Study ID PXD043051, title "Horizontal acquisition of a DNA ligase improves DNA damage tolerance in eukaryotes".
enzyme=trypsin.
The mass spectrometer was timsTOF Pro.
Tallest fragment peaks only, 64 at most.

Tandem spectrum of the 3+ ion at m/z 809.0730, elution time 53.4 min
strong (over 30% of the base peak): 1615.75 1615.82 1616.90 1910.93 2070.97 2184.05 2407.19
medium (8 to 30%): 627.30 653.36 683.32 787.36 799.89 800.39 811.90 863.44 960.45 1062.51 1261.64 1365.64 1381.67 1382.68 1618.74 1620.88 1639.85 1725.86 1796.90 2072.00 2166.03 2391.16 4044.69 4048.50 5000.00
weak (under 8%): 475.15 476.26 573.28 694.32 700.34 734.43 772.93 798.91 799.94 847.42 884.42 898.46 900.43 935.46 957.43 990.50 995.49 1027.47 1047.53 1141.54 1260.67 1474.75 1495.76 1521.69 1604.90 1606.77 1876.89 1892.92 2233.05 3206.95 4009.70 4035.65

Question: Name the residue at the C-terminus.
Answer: Arginine, i.e. R.

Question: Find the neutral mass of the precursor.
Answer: Neutral mass: 2424.197 Da; formula: (m/z − 1.00728) × 3.

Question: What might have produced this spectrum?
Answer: QILC[Carbamidomethyl]NAEAIGTLEQEKEHWR
ID confidence: 99%

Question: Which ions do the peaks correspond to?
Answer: y4 (627.30), b6-NH3 (683.32), b6 (700.34), y13^2 (798.91), y14^2 (863.44), b8 (900.43), y17-NH3^2 (1027.47), y8 (1141.54), y14 (1725.86), y15 (1796.90), y16-H2O (1892.92), y16 (1910.93), y17 (2070.97), y18-H2O (2166.03), y18 (2184.05)

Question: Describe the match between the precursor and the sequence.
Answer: The m/z calculates to 809.0691, so the error is +4.8 ppm.

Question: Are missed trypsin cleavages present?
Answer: Yes, 1; the enzyme did not cut after K16.

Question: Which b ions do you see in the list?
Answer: b6 and b8.